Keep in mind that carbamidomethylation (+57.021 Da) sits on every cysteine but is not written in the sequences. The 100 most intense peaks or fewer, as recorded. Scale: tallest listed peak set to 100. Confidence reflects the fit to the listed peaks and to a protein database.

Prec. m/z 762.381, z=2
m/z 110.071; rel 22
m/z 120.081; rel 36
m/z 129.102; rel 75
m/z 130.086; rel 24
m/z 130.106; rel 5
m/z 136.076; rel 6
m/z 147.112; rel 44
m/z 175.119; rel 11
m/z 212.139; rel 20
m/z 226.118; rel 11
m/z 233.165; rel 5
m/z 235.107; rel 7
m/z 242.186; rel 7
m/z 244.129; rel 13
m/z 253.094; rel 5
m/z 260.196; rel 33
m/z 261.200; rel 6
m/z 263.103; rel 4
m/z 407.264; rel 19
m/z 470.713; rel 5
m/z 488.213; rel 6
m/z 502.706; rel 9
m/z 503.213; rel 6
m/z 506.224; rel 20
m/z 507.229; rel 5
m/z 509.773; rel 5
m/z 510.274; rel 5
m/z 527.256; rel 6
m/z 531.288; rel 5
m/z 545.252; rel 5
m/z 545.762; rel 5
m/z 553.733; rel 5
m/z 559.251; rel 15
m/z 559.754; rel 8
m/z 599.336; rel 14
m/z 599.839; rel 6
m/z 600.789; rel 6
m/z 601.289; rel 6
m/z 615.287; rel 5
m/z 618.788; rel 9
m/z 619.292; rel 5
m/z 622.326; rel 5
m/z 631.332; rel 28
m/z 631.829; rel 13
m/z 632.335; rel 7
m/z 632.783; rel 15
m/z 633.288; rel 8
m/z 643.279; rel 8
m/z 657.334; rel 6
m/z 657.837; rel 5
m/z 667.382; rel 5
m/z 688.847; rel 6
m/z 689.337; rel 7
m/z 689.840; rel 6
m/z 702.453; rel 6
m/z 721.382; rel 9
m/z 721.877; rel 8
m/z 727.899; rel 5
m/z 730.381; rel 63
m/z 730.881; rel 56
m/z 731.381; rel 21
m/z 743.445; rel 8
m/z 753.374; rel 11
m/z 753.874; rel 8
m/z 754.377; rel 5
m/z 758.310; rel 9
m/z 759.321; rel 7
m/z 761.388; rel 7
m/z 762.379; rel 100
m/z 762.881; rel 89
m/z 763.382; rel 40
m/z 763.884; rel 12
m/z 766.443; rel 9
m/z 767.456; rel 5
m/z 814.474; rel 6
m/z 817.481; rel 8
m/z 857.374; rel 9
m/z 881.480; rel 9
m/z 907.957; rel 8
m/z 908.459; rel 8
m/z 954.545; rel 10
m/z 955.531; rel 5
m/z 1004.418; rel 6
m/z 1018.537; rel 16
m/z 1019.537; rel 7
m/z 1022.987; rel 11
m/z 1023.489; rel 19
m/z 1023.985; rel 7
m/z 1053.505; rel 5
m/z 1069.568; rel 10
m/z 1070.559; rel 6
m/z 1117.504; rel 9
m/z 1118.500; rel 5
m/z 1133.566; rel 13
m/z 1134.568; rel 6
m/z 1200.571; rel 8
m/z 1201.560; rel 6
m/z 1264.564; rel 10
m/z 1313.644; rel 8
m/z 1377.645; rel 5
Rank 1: FDKDHDVM[+15.9949]LFLK (99%)
Modifications: oxidation on M8; Molecular formula: C70H106N16O20S; Calculated mass: 1522.7490 Da; Matched intensity: 81%; Bond coverage: 11 of 11; Species: Homo sapiens; Order not fixed by the main ion series: none
Fragment matches: precursor 2+ 762.379; precursor 2+ M+1 762.881; y1-H2O 129.102; precursor-CH4SO 2+ 730.381; precursor-CH4SO 2+ M+1 730.881; y1 147.112; precursor 2+ M+2 763.382; immonium F 120.081; y2 260.196; y10 2+ 631.332; y1-NH3 130.086; immonium H 110.071; precursor-CH4SO 2+ M+2 731.381; b4 506.224; y3 407.264; y8 1018.537; b10 2+ 632.783; b9 2+ 559.251; y10-CH4SO 2+ 599.336; y10 2+ M+1 631.829; int(DK) 244.129; y9 1133.566; precursor 2+ M+3 763.884; precursor-H2O 2+ 753.374; y9-CH4SO 1069.568; y8-CH4SO 954.545; b10 1264.564; b8 2+ 502.706; y7 881.480; b6 758.310; b7 857.374; b9 1117.504; y6 766.443; b10-CH4SO 1200.571; precursor-H2O 2+ M+1 753.874; b5 643.279; b10 2+ M+1 633.288; y7-CH4SO 817.481; b9 2+ M+1 559.754; b11-CH4SO 1313.644; a2 235.107; y10 2+ M+2 632.335; b11 2+ 689.337; y8 M+1 1019.537; y2-H2O 242.186; b4-H2O 488.213; b11 2+ M+1 689.840; y6-CH4SO 702.453; y11 2+ 688.847; y2 M+1 261.200; y10-CH4SO 2+ M+1 599.839; b8 1004.418; y9 M+1 1134.568; y8 2+ 509.773; precursor-H2O 2+ M+2 754.377; y8 2+ M+1 510.274; y5 667.382; b9 M+1 1118.500; int(DH) 253.094; y10-H2O 2+ 622.326; b4 M+1 507.229; b11 1377.645; a5 615.287; y1-H2O M+1 130.106; b2 263.103

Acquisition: Material from Homo sapiens was analysed. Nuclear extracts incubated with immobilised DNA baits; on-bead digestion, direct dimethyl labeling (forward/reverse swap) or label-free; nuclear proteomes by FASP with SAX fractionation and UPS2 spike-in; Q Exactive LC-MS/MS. Conditions of this sample: strain: K562; treatment: none (nuclear proteome); extract: nuclear extract, FASP digest; method: label-free, SAX fractionation; fraction: SAX pH 5. Cleavage enzyme: trypsin. Precursor fragmentation: HCD.